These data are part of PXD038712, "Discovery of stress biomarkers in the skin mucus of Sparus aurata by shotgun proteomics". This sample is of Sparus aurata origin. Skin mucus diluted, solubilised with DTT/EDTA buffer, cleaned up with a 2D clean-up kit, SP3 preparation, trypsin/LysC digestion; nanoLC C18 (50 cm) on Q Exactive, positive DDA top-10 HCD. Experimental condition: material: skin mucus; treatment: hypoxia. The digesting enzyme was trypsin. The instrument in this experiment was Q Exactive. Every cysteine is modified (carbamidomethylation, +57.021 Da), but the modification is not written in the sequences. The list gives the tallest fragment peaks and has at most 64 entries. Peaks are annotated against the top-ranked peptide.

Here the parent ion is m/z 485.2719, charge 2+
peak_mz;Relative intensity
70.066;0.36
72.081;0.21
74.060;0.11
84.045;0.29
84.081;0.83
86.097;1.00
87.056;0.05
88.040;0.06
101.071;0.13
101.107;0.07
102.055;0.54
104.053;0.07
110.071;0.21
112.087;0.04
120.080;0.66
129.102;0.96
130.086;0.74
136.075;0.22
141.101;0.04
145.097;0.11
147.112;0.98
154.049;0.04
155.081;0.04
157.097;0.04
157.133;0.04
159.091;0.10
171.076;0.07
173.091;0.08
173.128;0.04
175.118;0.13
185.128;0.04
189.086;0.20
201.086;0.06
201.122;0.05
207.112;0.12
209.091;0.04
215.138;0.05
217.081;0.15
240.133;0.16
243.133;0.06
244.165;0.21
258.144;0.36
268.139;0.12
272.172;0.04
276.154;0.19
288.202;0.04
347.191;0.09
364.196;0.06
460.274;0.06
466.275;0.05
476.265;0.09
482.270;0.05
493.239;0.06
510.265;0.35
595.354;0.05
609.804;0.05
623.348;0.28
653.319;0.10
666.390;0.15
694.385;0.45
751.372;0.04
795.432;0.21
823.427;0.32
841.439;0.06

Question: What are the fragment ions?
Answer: 147.112 [y1 +K] | 276.154 [y2 +E] | 347.191 [y3 +A] | 460.274 [y4 +L] | 268.139 [b2 +(pyro)-QR] | 510.265 [b4 +LE] | 623.348 [b5 +L] | 694.385 [b6 +A] | 823.427 [b7 +E] | 129.102 [y1-18] | 130.086 [y1-17] | 258.144 [y2-18] | 364.196 [b3-17] | 493.239 [b4-17] | 84.045 [a1] | 482.270 [a4] | 595.354 [a5] | 666.390 [a6] | 795.432 [a7] | 476.265 [p-18(2+)] | 157.133 [internal LA-28] | 173.091 [internal AE-28] | 185.128 [internal LA] | 201.086 [internal AE] | 215.138 [internal LE-28] | 243.133 [internal LE] | 84.081 [Imm-K-17] | 86.097 [Imm-L/I] | 101.071 [Imm-Q] | 101.107 [Imm-K] | 102.055 [Imm-E] | 112.087 [Imm-R-17]

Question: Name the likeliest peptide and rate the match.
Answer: (pyro)-QRLELAEK
Estimated confidence: almost certain

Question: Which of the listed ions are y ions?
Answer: y1, y2, y3 and y4.